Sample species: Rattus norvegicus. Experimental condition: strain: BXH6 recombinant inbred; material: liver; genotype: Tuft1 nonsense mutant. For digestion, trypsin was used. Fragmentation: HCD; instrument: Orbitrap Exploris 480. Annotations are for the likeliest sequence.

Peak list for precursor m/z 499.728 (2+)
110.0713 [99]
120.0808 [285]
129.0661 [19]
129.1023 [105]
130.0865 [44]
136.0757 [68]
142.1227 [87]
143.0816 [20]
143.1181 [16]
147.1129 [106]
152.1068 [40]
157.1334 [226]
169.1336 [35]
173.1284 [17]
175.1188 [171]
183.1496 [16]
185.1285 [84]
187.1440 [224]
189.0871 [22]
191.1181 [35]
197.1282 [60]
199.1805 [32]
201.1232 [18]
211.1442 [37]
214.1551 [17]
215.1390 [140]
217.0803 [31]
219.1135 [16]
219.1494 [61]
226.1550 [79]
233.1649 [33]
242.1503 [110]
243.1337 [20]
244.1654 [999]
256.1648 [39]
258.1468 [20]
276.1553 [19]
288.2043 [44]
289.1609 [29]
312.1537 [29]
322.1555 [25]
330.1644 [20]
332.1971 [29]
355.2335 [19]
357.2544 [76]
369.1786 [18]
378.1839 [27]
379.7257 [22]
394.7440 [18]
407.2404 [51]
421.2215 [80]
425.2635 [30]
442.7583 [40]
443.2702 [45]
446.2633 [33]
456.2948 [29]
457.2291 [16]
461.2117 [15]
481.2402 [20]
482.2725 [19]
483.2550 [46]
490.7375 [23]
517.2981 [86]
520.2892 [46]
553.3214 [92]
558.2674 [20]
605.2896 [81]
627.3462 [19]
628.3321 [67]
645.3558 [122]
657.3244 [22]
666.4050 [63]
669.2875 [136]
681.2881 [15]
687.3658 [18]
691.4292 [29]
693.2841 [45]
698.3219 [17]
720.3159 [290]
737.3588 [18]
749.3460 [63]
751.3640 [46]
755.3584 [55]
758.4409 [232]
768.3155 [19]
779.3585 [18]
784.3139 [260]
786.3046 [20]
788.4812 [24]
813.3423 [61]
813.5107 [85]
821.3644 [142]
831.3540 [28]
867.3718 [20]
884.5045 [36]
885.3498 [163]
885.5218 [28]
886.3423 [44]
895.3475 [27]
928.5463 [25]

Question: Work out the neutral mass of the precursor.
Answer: 997.441 Da, from (m/z − 1.00728) × 2.

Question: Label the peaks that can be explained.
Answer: [(175.1188, "y1"), (187.1440, "a2"), (197.1282, "b2-H2O"), (215.1390, "b2"), (312.1537, "b3-H2O"), (322.1555, "y2"), (330.1644, "b3"), (421.2215, "y3"), (456.2948, "y4-CH4SO"), (520.2892, "y4"), (605.2896, "y5-CH4SO"), (669.2875, "y5"), (720.3159, "y6-CH4SO"), (784.3139, "y6"), (821.3644, "y7-CH4SO")]

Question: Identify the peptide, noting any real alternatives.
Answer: LTDC[Methylthio]VVM[Oxidation]R - high

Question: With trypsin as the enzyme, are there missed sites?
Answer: None present.

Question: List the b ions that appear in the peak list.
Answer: b2 and b3.